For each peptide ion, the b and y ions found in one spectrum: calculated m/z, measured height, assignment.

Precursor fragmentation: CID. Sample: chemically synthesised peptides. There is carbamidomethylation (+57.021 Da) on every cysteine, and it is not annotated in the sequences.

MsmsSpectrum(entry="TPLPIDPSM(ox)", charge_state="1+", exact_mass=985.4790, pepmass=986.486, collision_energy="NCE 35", mzs=[312.192,350.138,409.245,465.165,522.329,637.356,675.302,788.386,821.440,885.439], intensities=[5.0,19.0,2.0,14.0,12.0,100.0,85.0,18.0,13.0,3.0], assignment=["b3","y3","b4","y4","b5","b6","y6","y7","b8","y8"])

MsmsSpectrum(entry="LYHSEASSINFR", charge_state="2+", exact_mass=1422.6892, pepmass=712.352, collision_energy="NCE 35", mzs=[277.155,322.187,397.711,414.214,436.230,501.246,549.314,574.278,625.296,630.288,636.346,655.810,701.325,723.378,788.357,794.416,875.389,923.458,988.473,1010.490,1102.516,1147.549,1249.585], intensities=[1.0,1.0,1.0,15.0,10.0,4.0,5.0,100.0,2.0,9.0,10.0,14.0,9.0,18.0,5.0,24.0,3.0,17.0,3.0,46.0,2.0,6.0,2.0], assignment=["b2","y2","y7++","b3","y3","b4","y4","y10++","b11++","b5","y5","y11++","b6","y6","b7","y7","b8","y8","b9","y9","b10","y10","b11"])

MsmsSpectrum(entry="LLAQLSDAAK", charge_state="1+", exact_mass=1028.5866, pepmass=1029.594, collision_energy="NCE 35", mzs=[289.187,298.213,404.214,426.271,491.246,539.355,604.330,626.387,732.389,741.414,803.426,812.451,883.488,916.510], intensities=[2.0,5.0,15.0,35.0,69.0,27.0,59.0,7.0,27.0,48.0,100.0,56.0,61.0,11.0], assignment=["y3","b3","y4","b4","y5","b5","y6","b6","y7","b7","y8","b8","b9","y9"])

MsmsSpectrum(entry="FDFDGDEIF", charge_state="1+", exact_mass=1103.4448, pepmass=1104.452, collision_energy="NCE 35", mzs=[525.198,582.219,695.288,697.246,826.289,842.357,939.373], intensities=[4.0,1.0,2.0,8.0,20.0,4.0,100.0], assignment=["b4","b5","y6","b6","b7","y7","b8"])

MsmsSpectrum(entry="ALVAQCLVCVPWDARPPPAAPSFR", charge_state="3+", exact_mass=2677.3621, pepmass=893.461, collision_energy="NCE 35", mzs=[284.197,355.234,421.730,470.256,483.293,506.272,548.307,577.309,583.825,641.339,643.323,734.378,745.399,756.407,782.905,832.439,842.452,855.476,870.440,912.454,939.505,961.988,1015.506,1016.019,1018.530,1051.537,1087.056,1095.606,1098.546,1114.575,1162.575,1166.643,1198.094,1247.628,1739.872], intensities=[3.0,2.0,1.0,6.0,2.0,2.0,4.0,1.0,14.0,5.0,5.0,2.0,2.0,8.0,100.0,47.0,2.0,14.0,5.0,71.0,8.0,45.0,7.0,5.0,25.0,2.0,3.0,1.0,50.0,20.0,19.0,2.0,23.0,7.0,1.0], assignment=["b3","b4","y8++","y9++","b5","y4","y10++","y5","y11++","y12++","b6","y13++","y7","b7","y14++","y15++","y8","b8","b15++","y16++","y9","y17++","b9","b18++","y18++","b19++","b20++","y10","y19++","b10","y20++","y11","y21++","y22++","b15"])

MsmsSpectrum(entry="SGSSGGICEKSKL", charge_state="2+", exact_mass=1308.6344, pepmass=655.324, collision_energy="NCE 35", mzs=[260.197,347.229,475.324,539.782,546.252,583.298,589.777,604.366,611.808,764.397,835.325,877.481,934.503,963.420,991.524,1050.452,1078.556], intensities=[10.0,13.3,23.3,30.0,23.3,46.7,100.0,20.0,10.0,43.3,33.3,6.7,16.7,30.0,23.3,40.0,6.7], assignment=["y2","y3","y4","y10++","b7","y11++","b12++","y5","y12++","y6","b9","y7","y8","b10","y9","b11","y10"])

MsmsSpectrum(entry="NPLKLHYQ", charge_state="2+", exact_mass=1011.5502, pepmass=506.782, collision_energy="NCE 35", mzs=[147.076,212.103,310.140,325.187,401.235,433.748,447.199,449.761,453.282,560.283,566.366,688.378,703.425,801.462,866.488,898.515], intensities=[5.0,8.0,41.0,18.0,20.0,18.0,19.0,100.0,7.0,36.0,6.0,41.0,30.0,14.0,20.0,2.0], assignment=["y1","b2","y2","b3","y6++","b7++","y3","y7++","b4","y4","b5","y5","b6","y6","b7","y7"])

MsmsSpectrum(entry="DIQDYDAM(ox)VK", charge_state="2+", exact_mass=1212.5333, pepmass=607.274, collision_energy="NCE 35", mzs=[229.118,246.181,357.177,393.217,464.254,472.204,493.218,549.760,579.281,635.267,742.344,750.294,821.331,857.371,968.367,985.430,1067.435], intensities=[9.0,4.0,10.0,5.0,7.0,9.0,100.0,3.0,19.0,9.0,16.0,4.0,3.0,41.0,7.0,26.0,8.0], assignment=["b2","y2","b3","y3","y4","b4","y8++","y9++","y5","b5","y6","b6","b7","y7","b8","y8","b9"])

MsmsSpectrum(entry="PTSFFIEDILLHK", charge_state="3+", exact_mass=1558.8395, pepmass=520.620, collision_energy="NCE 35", mzs=[199.108,284.172,312.216,369.729,397.256,433.208,434.250,490.792,510.340,564.327,580.277,623.424,637.861,681.377,693.361,707.374,731.901,738.451,822.403,867.493,937.430,980.578,1050.514,1163.598,1276.682], intensities=[9.0,8.0,10.0,12.0,21.0,6.0,10.0,8.0,39.0,9.0,28.0,14.0,10.0,100.0,23.0,8.0,65.0,29.0,4.0,23.0,23.0,4.0,5.0,2.0,2.0], assignment=["b2","y2","y5++","y6++","y3","b4","y7++","y8++","y4","y9++","b5","y5","y10++","y11++","b6","b12++","y12++","y6","b7","y7","b8","y8","b9","b10","b11"])

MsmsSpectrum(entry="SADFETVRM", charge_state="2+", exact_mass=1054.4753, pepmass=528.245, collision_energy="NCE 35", mzs=[150.058,159.076,274.103,306.159,391.697,405.228,421.172,449.210,453.719,484.729,506.276,550.214,635.318,651.262,750.330,782.387,897.413,906.432], intensities=[2.3,13.6,40.9,53.4,6.8,30.7,26.1,18.2,100.0,4.5,89.8,29.5,87.5,12.5,15.9,50.0,76.1,45.5], assignment=["y1","b2","b3","y2","y6++","y3","b4","y7++","b8++","y8++","y4","b5","y5","b6","b7","y6","y7","b8"])